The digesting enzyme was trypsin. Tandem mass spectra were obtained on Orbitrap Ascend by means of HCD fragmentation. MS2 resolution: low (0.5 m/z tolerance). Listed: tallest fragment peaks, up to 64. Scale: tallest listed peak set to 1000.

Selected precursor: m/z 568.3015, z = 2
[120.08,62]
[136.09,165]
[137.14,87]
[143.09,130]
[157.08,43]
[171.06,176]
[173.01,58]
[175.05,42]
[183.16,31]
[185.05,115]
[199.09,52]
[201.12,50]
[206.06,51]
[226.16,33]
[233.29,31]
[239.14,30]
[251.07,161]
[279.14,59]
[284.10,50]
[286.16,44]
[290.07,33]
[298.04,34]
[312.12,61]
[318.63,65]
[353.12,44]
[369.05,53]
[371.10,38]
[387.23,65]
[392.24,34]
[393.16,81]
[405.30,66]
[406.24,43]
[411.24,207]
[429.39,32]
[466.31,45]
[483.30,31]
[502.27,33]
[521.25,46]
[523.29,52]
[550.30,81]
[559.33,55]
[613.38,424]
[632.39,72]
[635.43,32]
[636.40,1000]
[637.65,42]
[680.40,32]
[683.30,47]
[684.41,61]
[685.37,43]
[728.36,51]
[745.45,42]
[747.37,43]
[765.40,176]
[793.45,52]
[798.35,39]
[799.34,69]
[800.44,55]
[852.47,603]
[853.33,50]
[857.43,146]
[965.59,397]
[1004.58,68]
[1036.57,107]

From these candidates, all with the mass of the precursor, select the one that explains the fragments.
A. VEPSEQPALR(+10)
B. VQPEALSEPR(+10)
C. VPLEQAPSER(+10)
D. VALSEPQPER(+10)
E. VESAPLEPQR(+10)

D, that is, VALSEPQPER(+10).

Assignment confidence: 0.99
What each peak is:
* 143.09 = a2
* 171.06 = b2
* 185.05 = y1
* 393.16 = y3-H2O
* 411.24 = y3
* 521.25 = y4-H2O
* 559.33 = precursor-H2O²⁺
* 636.40 = y5
* 747.37 = y6-H2O
* 765.40 = y6
* 852.47 = y7
* 853.33 = y7+i
* 965.59 = y8
* 1036.57 = y9